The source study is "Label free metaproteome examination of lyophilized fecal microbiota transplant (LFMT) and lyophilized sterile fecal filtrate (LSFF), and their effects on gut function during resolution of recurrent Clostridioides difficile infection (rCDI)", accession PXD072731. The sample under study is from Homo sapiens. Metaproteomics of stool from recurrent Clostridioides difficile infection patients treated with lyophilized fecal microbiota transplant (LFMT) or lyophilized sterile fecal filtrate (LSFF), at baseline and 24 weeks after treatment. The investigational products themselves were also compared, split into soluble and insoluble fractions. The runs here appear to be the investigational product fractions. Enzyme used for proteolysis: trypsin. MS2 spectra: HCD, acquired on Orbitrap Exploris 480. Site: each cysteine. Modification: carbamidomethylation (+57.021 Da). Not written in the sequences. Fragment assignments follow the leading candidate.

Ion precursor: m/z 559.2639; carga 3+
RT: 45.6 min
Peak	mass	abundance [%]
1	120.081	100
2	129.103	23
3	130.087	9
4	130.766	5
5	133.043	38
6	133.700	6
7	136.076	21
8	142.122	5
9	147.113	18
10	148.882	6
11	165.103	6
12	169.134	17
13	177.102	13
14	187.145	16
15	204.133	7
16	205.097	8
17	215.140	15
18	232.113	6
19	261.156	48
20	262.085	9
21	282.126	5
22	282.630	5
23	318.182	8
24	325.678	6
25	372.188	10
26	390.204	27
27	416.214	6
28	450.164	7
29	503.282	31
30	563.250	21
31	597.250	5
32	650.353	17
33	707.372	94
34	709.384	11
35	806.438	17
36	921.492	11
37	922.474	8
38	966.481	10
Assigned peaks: 147.113 y1; 204.133 y2; 261.156 y3; 390.204 y4; 503.282 y5; 650.353 y6; 325.678 y6^2+; 707.372 y7; 806.438 y8; 966.481 y9; 215.140 b2; 416.214 b4; 563.250 b5; 129.103 y1-H2O; 130.087 y1-NH3; 372.188 y4-H2O; 187.145 a2; 177.102 int GF-CO; 205.097 int GF; 262.085 int NM(+15.99); 318.182 int GFL; 450.164 int TSNM(+15.99); 120.081 imm. F; 133.043 imm. C(cam)
Ranked matches:
1. ITSNM(+15.99)FCVGFLEGGK - 85%
2. none of these - 15%
PTMs: oxidation on M5 | Formula: C73H114N18O23S2 | Theoretical neutral mass: 1674.7746 Da | Error: -2.8 ppm | Cleavages seen: 12 of 14 | Neutral mass: 1674.770 Da